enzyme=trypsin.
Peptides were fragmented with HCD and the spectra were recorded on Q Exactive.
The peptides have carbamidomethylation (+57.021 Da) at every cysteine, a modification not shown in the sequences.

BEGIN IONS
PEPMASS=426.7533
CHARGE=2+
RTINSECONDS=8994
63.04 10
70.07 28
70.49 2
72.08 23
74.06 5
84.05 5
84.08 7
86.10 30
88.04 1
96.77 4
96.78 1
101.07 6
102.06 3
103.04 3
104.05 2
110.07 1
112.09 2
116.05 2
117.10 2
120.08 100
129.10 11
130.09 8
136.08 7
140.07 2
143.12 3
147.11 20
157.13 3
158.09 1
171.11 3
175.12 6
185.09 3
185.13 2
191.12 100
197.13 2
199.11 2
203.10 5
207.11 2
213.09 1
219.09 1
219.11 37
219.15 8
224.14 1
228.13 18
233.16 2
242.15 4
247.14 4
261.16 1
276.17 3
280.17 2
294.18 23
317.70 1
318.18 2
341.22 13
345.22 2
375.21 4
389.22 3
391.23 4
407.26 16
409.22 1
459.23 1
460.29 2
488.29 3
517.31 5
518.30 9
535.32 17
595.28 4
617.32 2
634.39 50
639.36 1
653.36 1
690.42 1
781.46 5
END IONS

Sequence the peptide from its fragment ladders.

Precursor (2+) at m/z 426.7533: neutral mass 851.492 Da.

y series, C-terminal end first, starting from the mass of water plus a proton (19.018):
y1 147.11: +128.09 = K
y2 294.18: +147.07 = F
y3 407.26: +113.08 = L/I
y4 535.32: +128.06 = Q
y5 634.39: +99.07 = V
y6 781.46: +147.07 = F
The gap from the last y ion to the whole peptide (MH+) is 71.04, which corresponds to A

From the N-terminus, the b series, with one proton (1.007) as its origin:
b2 219.11: +218.10 = a mass that would fit A + F
b3 318.18: +99.07 = V

The sequence assigned to this spectrum is AFVQLFK, and its computed mass is 851.491 Da. The ladders do not distinguish L from I.

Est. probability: 99%
Fragment assignments: imm. V = 72.08, imm. Q-NH3 = 84.05, imm. K-NH3 = 84.08, imm. L/I = 86.10, imm. Q = 101.07, imm. F = 120.08, y1-H2O = 129.10, y1-NH3 = 130.09, y1 = 147.11, a2 = 191.12, b2 = 219.11, internal FV-CO = 219.15, internal VQ = 228.13, internal LF-CO = 233.16, internal QL = 242.15, internal FV = 247.14, internal LF = 261.16, y2-H2O = 276.17, y2 = 294.18, y5²⁺ = 317.70, b3 = 318.18, internal VQL = 341.22, internal QLF = 389.22, y6²⁺ = 391.23, y3 = 407.26, internal FVQL = 488.29, y4-H2O = 517.31, y4-NH3 = 518.30, y4 = 535.32, y5 = 634.39, y6 = 781.46